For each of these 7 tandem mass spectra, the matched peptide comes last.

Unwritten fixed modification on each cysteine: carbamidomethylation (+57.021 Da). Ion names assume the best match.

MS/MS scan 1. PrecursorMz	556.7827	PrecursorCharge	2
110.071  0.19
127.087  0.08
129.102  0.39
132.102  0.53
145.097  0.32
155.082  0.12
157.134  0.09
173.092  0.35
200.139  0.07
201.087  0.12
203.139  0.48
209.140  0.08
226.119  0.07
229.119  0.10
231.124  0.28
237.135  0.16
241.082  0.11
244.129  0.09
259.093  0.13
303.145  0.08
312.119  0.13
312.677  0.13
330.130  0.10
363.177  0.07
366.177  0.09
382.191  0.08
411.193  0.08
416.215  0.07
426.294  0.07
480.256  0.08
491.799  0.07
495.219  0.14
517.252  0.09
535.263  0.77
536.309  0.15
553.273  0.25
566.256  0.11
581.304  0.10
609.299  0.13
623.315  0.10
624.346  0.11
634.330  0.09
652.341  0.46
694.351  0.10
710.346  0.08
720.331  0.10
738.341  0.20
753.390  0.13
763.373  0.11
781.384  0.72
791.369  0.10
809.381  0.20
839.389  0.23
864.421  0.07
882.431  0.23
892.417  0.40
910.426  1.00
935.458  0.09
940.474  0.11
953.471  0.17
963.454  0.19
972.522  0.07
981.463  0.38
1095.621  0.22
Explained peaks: 132.102 is y1 +L | 203.139 is y2 +A | 940.474 is y8 | 173.092 is b2 +AT | 416.215 is b4 +DK | 553.273 is b5 +H | 652.341 is b6 +V | 781.384 is b7 +E | 910.426 is b8 +E | 981.463 is b9 +A | 155.082 is b2-H2O | 535.263 is b5-H2O | 634.330 is b6-H2O | 763.373 is b7-H2O | 382.191 is b7-H2O(2+) | 892.417 is b8-H2O | 963.454 is b9-H2O | 145.097 is a2 | 624.346 is a6 | 753.390 is a7 | 882.431 is a8 | 953.471 is a9 | 201.087 is int(EA) | 209.140 is int(HV-CO) | 229.119 is int(VE) | 237.135 is int(HV) | 241.082 is int(EE-H2O) | 244.129 is int(DK) | 259.093 is int(EE) | 312.119 is int(EEA-H2O) | 330.130 is int(EEA) | 366.177 is int(HVE) | 480.256 is int(DKHV) | 495.219 is int(HVEE) | 110.071 is imm H
Leading candidate: ATDKHVEEAL [0.99]
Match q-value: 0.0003

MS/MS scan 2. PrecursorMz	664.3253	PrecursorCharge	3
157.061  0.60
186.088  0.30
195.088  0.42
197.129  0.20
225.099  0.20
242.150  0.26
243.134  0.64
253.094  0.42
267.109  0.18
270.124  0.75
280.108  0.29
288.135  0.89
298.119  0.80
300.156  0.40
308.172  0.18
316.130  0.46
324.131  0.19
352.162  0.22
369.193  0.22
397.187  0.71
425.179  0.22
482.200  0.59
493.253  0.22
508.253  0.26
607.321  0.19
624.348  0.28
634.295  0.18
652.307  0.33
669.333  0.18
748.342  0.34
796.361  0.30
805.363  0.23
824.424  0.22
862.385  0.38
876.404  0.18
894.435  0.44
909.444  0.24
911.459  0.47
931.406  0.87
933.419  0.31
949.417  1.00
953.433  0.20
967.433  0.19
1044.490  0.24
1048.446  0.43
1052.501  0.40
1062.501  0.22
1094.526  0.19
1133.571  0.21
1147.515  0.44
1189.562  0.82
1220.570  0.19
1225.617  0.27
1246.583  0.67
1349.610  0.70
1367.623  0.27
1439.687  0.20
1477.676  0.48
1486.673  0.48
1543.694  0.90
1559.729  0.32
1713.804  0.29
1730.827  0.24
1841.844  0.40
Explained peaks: 624.348 is y6 | 824.424 is y8 +AE | 911.459 is y9 +S | 1225.617 is y13 | 316.130 is b2 +EW | 967.433 is b9 | 1367.623 is b13 | 242.150 is y2-H2O | 243.134 is y2-NH3 | 300.156 is y3-NH3 | 607.321 is y6-NH3 | 894.435 is y9-NH3 | 1559.729 is y16-NH3 | 298.119 is b2-H2O | 397.187 is b3-H2O | 748.342 is b6-H2O | 805.363 is b7-H2O | 862.385 is b8-H2O | 949.417 is b9-H2O | 1062.501 is b10-H2O | 1220.570 is b12-H2O | 1349.610 is b13-H2O | 1486.673 is b14-H2O | 1543.694 is b15-H2O | 1713.804 is b17-H2O | 1841.844 is b18-H2O | 288.135 is a2 | 186.088 is int(GQ) | 195.088 is int(HG) | 225.099 is int(DH-CO) | 253.094 is int(DH) | 267.109 is int(EH) | 308.172 is int(HGI) | 324.131 is int(EHG) | 352.162 is int(VDH) | 425.179 is int(SAEH)
Leading candidate: EWVVDHGGSISAEHGIGQL [0.90]
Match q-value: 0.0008

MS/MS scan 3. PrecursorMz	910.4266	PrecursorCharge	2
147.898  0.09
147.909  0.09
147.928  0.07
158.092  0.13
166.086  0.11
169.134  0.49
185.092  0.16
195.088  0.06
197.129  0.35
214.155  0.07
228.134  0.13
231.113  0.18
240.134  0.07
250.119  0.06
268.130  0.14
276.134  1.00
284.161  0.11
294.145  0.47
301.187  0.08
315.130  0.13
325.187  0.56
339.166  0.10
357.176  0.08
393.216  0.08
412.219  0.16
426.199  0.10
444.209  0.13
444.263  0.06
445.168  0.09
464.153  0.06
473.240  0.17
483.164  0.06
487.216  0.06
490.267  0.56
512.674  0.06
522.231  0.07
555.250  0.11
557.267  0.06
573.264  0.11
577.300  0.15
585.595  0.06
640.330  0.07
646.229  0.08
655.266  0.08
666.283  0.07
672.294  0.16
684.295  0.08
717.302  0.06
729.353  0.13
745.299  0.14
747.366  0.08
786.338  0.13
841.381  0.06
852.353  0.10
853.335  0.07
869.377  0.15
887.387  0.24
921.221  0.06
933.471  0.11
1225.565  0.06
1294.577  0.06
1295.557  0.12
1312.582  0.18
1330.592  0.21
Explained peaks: 166.086 is y1 +F | 294.145 is y2 +Q | 393.216 is y3 +V | 490.267 is y4 +P | 577.300 is y5 +S | 933.471 is y9 | 315.130 is b3 +NAE | 557.267 is b5 +KN | 672.294 is b6 +D | 786.338 is b7 +N | 887.387 is b8 +T | 1330.592 is b13 | 276.134 is y2-H2O | 473.240 is y4-NH3 | 426.199 is b4-NH3 | 655.266 is b6-NH3 | 869.377 is b8-H2O | 1312.582 is b13-H2O | 158.092 is a2 | 284.161 is int(SPV) | 325.187 is int(PVQ) | 357.176 is int(PSTA) | 412.219 is int(SPVQ) | 444.209 is int(PSTAS) | 445.168 is int(NDNT) | 487.216 is int(EKND)
Leading candidate: NAEKNDNTPSTASPVQF [0.99]
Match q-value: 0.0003

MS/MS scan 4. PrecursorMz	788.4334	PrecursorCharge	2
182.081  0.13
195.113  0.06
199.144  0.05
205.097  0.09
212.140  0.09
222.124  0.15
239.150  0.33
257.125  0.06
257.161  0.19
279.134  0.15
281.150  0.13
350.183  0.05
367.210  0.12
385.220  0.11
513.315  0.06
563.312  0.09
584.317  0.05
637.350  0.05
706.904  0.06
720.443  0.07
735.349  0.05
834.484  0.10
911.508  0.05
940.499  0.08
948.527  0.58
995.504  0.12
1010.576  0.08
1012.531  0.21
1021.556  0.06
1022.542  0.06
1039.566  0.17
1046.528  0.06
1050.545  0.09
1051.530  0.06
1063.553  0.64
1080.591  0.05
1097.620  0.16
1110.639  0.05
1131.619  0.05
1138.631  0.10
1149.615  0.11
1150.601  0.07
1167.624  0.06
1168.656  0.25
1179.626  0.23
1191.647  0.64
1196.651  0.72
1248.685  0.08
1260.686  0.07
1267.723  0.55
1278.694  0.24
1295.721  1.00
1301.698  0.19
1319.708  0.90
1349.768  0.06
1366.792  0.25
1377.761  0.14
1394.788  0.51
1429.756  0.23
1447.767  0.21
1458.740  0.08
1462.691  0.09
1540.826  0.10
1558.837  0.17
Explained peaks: 182.081 is y1 +Y | 281.150 is y2 +V | 720.443 is y6 | 834.484 is y7 +N | 948.527 is y8 +N | 1063.553 is y9 +D | 1191.647 is y10 +K | 1319.708 is y11 +Q | 1447.767 is y12 +Q | 257.161 is b2 +KQ | 385.220 is b3 +Q | 513.315 is b4 +K | 1012.531 is b8 | 563.312 is b9(2+) +I | 1196.651 is b10 +A | 1295.721 is b11 +V | 1394.788 is b12 +V | 1046.528 is y9-NH3 | 1301.698 is y11-H2O | 1429.756 is y12-H2O | 239.150 is b2-H2O | 367.210 is b3-H2O | 995.504 is b8-NH3 | 1179.626 is b10-NH3 | 1278.694 is b11-NH3 | 1377.761 is b12-NH3 | 1168.656 is a10 | 1267.723 is a11 | 1366.792 is a12 | 199.144 is int(VV) | 257.125 is int(QQ)
Leading candidate: KQQKDNNRIAVVY [0.99]
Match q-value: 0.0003

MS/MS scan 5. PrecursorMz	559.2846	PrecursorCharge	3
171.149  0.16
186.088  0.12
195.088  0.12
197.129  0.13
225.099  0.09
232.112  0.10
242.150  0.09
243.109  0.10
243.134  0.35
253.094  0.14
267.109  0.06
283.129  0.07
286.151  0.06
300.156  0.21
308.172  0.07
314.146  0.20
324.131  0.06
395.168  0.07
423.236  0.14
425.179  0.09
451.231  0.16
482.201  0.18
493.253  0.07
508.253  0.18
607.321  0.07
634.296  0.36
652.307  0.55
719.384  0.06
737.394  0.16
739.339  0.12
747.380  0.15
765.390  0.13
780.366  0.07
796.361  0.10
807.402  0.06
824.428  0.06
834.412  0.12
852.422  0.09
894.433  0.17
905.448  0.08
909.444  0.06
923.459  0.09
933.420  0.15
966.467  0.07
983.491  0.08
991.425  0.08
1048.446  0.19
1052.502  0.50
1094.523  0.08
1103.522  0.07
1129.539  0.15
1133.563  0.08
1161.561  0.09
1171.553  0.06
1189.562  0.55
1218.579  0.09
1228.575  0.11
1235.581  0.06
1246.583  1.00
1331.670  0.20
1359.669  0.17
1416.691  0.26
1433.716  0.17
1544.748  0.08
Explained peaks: 824.428 is y8 | 451.231 is b4 | 508.253 is b5 +G | 652.307 is b7 +GS | 765.390 is b8 +I | 852.422 is b9 +S | 923.459 is b10 +A | 1052.502 is b11 +E | 1189.562 is b12 +H | 1246.583 is b13 +G | 1359.669 is b14 +I | 1416.691 is b15 +G | 1544.748 is b16 +Q | 242.150 is y2-H2O | 243.134 is y2-NH3 | 300.156 is y3-NH3 | 607.321 is y6-NH3 | 807.402 is y8-NH3 | 894.433 is y9-NH3 | 634.296 is b7-H2O | 747.380 is b8-H2O | 834.412 is b9-H2O | 905.448 is b10-H2O | 1171.553 is b12-H2O | 1228.575 is b13-H2O | 171.149 is a2 | 423.236 is a4 | 737.394 is a8 | 1161.561 is a12 | 1331.670 is a14 | 186.088 is int(GQ) | 195.088 is int(HG) | 225.099 is int(DH-CO) | 253.094 is int(DH) | 267.109 is int(EH) | 308.172 is int(HGI) | 324.131 is int(EHG) | 395.168 is int(AEHG) | 425.179 is int(SAEH)
Leading candidate: VVDHGGSISAEHGIGQL [0.99]
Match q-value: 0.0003

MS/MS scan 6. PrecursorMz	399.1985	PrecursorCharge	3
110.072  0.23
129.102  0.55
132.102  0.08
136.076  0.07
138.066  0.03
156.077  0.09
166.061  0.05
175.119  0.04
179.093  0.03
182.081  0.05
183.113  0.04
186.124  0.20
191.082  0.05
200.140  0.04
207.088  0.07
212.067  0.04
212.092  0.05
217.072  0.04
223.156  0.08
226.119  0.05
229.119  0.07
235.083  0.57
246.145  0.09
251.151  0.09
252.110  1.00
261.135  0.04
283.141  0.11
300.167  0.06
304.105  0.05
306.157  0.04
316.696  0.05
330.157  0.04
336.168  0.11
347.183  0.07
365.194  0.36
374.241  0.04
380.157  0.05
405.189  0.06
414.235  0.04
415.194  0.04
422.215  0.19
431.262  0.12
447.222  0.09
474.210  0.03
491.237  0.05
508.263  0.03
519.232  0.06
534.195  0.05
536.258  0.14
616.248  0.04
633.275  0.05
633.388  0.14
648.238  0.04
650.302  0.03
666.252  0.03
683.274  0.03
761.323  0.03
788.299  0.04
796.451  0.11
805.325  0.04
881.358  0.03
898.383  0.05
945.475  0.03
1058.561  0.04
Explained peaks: 132.102 is y1 +L | 246.145 is y2 +N | 374.241 is y3 +K | 431.262 is y4 +G | 252.110 is b2 +NH | 365.194 is b3 +L | 422.215 is b4 +G | 536.258 is b5 +N | 650.302 is b6 +N | 229.119 is y2-NH3 | 414.235 is y4-NH3 | 235.083 is b2-NH3 | 347.183 is b3-H2O | 405.189 is b4-NH3 | 519.232 is b5-NH3 | 633.275 is b6-NH3 | 805.325 is b8-NH3 | 508.263 is a5 | 186.124 is int(GK) | 223.156 is int(HL-CO) | 251.151 is int(HL) | 300.167 is int(GKN) | 415.194 is int(NDGK) | 110.072 is imm H
Leading candidate: NHLGNNDGKNL [0.99]
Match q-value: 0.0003

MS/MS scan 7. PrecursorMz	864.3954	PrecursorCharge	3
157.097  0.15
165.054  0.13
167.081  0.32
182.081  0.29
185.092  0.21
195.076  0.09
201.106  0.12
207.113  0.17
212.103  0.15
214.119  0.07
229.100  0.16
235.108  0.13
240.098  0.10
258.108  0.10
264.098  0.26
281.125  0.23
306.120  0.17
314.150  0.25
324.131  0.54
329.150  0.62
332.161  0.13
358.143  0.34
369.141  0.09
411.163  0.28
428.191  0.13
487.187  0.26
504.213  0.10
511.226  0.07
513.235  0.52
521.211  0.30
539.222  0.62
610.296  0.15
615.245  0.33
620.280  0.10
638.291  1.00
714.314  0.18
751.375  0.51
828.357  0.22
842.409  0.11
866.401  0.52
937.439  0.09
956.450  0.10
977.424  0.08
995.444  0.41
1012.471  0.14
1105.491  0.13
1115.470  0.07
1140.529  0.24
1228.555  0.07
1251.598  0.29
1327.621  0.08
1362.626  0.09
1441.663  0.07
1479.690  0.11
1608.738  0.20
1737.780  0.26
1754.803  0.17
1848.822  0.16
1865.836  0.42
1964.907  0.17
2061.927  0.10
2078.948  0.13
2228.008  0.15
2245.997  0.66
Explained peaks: 182.081 is y1 +Y | 329.150 is y2 +F | 513.235 is y4 +PS | 324.131 is b3 +DAH | 411.163 is b4 +S | 539.222 is b5 +Q | 638.291 is b6 +V | 751.375 is b7 +L | 866.401 is b8 +D | 995.444 is b9 +E | 1251.598 is b11 +QK | 1479.690 is b13 +PM | 1608.738 is b14 +E | 1737.780 is b15 +E | 1865.836 is b16 +Q | 1964.907 is b17 +V | 2078.948 is b18 +N | 306.120 is b3-H2O | 521.211 is b5-H2O | 620.280 is b6-H2O | 1105.491 is b10-H2O | 1848.822 is b16-NH3 | 2061.927 is b18-NH3 | 2245.997 is b20-NH3 | 511.226 is a5 | 610.296 is a6 | 157.097 is int(PS-CO) | 167.081 is int(PS-H2O) | 185.092 is int(PS) | 201.106 is int(PM-CO) | 207.113 is int(SF-CO) | 212.103 is int(NP) | 214.119 is int(VN) | 229.100 is int(PM) | 235.108 is int(SF) | 240.098 is int(EQ-H2O) | 258.108 is int(EQ) | 314.150 is int(PSF-H2O) | 332.161 is int(PSF) | 358.143 is int(PME) | 487.187 is int(PMEE) | 615.245 is int(PMEEQ) | 714.314 is int(PMEEQV)
Leading candidate: DAHSQVLDEQKPMEEQVNPSFY [0.99]
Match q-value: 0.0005

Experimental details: The biological material was derived from Caenorhabditis elegans. The study asks whether the disordered C-terminal domain of the synaptonemal complex protein SYP-4 carries phosphorylation sites that regulate meiotic crossovers in C. elegans. HA-tagged SYP-4 was immunoprecipitated from meiotic nuclei of synchronised young adults (three biological replicates; two trypsin-digested, one chymotrypsin-digested) and analysed for phosphosites. There are no treatment or genotype comparisons. Digestion enzyme: chymotrypsin.